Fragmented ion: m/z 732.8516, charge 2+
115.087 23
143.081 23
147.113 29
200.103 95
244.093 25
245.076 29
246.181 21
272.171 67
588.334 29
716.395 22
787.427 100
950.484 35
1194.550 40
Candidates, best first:
  AAGADEYAQQDVVK, 99%
Modifications: none
Elemental formula: C62H97N17O24
Theoretical neutral mass: 1463.6892 Da
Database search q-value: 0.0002
Observed mass: 1463.689 Da
Stretches of unproven order: D5-E6, Q10-V12
Matched peaks: 115.09 is a2, 143.08 is b2, 147.11 is y1, 200.10 is b3, 244.09 is int(QD), 245.08 is int(DE), 246.18 is y2, 588.33 is y5, 716.40 is y6, 787.43 is y7, 950.48 is y8, 1194.55 is y10

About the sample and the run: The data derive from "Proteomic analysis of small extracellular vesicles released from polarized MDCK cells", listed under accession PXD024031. Species: Canis lupus familiaris. Serum-free media cleared by stepwise centrifugation and 0.22 µm filtration; sEVs pelleted by ultracentrifugation (P100); TCA precipitation; DTT/iodoacetic acid; trypsin; SCX and C18 tip cleanup; EASY-nLC 1200 with Q Exactive Plus, data-dependent MS/MS. Experimental condition: strain: MDCK; material: small extracellular vesicles (100,000 g pellet) from conditioned medium; medium: culture medium without fetal bovine serum. The proteins had been digested by trypsin.